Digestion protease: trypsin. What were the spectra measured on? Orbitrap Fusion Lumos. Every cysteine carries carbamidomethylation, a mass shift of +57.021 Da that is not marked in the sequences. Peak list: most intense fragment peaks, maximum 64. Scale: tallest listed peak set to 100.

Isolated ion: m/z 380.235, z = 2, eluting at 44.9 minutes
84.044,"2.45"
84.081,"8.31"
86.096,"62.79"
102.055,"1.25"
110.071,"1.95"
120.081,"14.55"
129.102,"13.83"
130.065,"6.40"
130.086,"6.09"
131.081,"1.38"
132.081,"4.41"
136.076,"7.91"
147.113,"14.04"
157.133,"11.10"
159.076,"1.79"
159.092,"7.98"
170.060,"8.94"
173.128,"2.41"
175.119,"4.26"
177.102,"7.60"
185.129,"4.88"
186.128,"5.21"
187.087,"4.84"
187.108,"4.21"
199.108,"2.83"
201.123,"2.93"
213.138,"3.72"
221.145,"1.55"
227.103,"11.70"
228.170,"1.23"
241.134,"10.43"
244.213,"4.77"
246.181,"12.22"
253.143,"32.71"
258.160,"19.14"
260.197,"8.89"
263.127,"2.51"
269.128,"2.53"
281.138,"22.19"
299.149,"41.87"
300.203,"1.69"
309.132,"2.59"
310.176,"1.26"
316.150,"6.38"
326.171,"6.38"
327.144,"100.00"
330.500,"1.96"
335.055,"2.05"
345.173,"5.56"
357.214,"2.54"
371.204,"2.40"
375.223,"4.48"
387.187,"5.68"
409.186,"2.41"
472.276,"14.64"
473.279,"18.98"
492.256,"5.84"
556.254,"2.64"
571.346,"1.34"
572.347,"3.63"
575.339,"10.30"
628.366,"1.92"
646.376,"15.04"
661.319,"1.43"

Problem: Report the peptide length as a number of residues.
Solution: Its length is 7 residues.

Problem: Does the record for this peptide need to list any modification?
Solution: The answer is no.

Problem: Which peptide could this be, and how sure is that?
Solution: IASLDIK
Chance of being right: 0.98

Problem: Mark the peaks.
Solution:
- 147.113: y1
- 260.197: y2
- 375.223: y3
- 575.339: y5
- 646.376: y6
- 185.129: b2
- 129.102: y1-H2O
- 130.086: y1-NH3
- 357.214: y3-H2O
- 628.366: y6-H2O
- 157.133: a2
- 316.150: internal SLD
- 387.187: internal ASLD
- 84.081: imm(K-NH3)
- 86.096: imm(L/I)

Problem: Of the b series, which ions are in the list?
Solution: b2.